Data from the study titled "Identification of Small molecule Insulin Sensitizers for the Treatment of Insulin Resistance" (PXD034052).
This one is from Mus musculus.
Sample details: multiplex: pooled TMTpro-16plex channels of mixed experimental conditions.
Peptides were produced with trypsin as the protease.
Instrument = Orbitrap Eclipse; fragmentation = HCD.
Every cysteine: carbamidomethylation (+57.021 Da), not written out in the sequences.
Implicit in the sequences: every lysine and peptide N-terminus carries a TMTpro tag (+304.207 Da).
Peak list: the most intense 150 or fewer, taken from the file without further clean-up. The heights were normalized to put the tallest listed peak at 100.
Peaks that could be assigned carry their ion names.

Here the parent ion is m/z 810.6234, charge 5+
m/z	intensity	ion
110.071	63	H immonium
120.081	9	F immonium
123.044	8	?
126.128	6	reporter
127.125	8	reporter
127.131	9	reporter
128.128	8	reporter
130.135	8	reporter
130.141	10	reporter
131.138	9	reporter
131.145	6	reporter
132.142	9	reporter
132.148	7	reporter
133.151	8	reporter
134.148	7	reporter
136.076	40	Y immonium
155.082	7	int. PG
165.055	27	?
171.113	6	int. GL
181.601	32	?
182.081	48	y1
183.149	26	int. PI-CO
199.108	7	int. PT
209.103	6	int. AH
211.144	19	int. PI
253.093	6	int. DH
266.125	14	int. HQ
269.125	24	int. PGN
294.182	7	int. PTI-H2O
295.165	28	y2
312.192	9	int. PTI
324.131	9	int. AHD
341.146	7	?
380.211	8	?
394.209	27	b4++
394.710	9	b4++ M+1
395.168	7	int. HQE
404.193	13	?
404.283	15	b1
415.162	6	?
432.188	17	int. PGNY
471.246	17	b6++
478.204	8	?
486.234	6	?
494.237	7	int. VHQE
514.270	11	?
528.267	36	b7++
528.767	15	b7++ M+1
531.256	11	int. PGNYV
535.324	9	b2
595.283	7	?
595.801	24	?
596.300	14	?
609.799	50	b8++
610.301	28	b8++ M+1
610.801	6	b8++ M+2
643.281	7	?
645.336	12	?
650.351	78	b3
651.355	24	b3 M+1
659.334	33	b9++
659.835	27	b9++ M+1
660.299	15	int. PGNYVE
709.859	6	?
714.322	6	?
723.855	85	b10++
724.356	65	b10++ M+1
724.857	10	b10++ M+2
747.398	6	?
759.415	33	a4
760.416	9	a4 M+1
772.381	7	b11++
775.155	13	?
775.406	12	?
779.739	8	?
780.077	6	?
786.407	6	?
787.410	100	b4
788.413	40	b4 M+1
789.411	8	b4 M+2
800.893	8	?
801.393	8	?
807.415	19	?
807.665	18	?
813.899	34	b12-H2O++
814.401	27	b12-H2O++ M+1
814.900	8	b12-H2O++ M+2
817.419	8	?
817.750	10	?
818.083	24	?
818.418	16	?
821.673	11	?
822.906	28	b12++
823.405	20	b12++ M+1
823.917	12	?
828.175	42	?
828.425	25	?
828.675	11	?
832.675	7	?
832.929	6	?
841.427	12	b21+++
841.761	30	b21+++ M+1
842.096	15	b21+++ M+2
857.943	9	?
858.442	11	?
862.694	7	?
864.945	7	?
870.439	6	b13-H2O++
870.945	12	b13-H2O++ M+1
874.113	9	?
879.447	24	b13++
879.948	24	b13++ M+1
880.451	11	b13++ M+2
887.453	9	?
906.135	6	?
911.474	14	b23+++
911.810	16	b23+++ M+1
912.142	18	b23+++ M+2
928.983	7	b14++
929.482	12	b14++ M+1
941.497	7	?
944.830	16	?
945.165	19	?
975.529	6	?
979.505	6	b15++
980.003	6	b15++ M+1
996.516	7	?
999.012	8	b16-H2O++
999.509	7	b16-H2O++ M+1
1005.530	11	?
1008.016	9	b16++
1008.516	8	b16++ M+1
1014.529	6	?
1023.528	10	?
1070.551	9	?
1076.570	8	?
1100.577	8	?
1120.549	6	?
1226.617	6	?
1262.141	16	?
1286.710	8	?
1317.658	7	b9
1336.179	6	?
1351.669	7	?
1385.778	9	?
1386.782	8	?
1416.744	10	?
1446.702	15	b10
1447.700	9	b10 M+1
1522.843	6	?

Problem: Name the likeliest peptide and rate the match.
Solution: VMDHPGNYVEPTIVTGLAHDAPIVHQETFAPILY (secure, 99%)

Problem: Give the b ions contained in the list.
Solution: b1, b2, b3, b4, b6, b7, b8, b9, b10, b11, b12, b13, b14, b15, b16, b21 and b23.

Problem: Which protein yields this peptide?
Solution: Alpha-aminoadipic semialdehyde dehydrogenase (Aldh7a1, Q9DBF1), residues 401 to 434.

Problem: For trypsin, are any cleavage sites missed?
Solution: Missed sites: 0.

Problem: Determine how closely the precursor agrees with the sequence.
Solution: The expected m/z is 810.6219, making the error +1.9 ppm.